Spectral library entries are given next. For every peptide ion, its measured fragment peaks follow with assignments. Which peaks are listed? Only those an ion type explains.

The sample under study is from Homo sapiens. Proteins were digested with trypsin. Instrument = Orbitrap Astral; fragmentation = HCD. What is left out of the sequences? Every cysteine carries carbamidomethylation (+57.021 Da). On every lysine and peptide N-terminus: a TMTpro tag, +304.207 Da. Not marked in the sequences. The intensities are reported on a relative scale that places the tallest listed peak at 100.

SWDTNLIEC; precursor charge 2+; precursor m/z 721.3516
179.048 = 31.5 <y1+>
290.080 = 33.9 <y2-H2O+>
308.089 = 16.6 <y2+>
693.353 = 29.4 <b3+>
794.400 = 43.7 <b4+>
891.411 = 14.2 <b5-NH3+>
908.443 = 100.0 <b5+>
1021.533 = 40.1 <b6+>
1134.611 = 17.6 <b7+>
Conf.: near certain